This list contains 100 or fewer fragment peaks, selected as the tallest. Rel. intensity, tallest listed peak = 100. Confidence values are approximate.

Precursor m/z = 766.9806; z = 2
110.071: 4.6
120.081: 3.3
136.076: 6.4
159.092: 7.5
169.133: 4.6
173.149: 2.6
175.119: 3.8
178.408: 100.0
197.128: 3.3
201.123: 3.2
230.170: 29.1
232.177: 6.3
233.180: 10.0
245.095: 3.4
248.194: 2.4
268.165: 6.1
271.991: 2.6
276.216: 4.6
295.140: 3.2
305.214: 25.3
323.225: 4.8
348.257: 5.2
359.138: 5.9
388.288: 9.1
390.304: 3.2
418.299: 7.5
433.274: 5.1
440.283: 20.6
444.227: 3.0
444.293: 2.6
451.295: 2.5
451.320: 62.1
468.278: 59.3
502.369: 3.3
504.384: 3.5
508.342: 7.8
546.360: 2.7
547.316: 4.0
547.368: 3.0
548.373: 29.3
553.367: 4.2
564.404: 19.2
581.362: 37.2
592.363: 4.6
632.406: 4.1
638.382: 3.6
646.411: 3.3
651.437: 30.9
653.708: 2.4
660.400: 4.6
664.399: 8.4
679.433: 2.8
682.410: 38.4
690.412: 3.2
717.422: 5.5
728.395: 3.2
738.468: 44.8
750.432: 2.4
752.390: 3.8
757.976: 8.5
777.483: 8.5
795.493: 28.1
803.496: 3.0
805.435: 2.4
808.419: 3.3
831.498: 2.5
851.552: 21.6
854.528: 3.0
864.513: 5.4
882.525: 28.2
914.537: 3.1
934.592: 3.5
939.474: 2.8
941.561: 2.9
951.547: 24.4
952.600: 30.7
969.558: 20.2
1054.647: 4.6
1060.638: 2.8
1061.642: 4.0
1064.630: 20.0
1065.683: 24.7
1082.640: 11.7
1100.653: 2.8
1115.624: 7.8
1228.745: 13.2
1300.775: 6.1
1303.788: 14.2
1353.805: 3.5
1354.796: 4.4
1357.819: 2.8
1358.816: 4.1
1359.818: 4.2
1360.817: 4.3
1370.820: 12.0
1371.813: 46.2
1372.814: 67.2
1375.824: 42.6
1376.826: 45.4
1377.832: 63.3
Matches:
1. (+304.21)-YLTLSSIK(+304.21) [99%]
PTMs: a TMTpro tag on the N-terminus and a TMTpro tag on K8 | Chemical formula: C59[13C]14H123N11[15N]4O19 | Matched intensity: 46% | Bonds covered: 7 of 7 | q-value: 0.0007 | Protein match: ADP-ribosylation factor-like protein 5B (ARL5B, Q96KC2) | Protein positions: 141-148 | Taxon: Homo sapiens | Order not shown by the fragments: none
Annotation:
- 136.076: imm. Y
- 201.123: int LS
- 305.214: cleaved tag
- 440.283: a1
- 451.320: y1
- 468.278: b1
- 553.367: a2
- 564.404: y2
- 581.362: b2
- 651.437: y3
- 664.399: b3-H2O
- 682.410: b3
- 738.468: y4
- 757.976: parent-H2O²⁺
- 777.483: b4-H2O
- 795.493: b4
- 851.552: y5
- 854.528: a5
- 864.513: b5-H2O
- 882.525: b5
- 934.592: y6-H2O
- 941.561: a6
- 951.547: b6-H2O
- 952.600: y6
- 969.558: b6
- 1054.647: a7
- 1064.630: b7-H2O
- 1065.683: y7
- 1082.640: b7

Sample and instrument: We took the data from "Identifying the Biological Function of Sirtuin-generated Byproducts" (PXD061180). Biological source: Homo sapiens. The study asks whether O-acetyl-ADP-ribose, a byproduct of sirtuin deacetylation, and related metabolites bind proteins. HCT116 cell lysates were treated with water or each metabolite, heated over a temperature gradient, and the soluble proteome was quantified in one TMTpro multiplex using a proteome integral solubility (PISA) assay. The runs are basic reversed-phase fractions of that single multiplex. Sample details: strain: HCT116; material: cell lysate; extract: soluble fraction after 48-58 °C heat gradient; multiplexed treatments: water control, O-acetyl-ADP-ribose, ADP-ribose, nicotinamide, NAD, AMP (1 mM each). For digestion, trypsin was used. MS/MS on Orbitrap Fusion Lumos, fragmentation by HCD.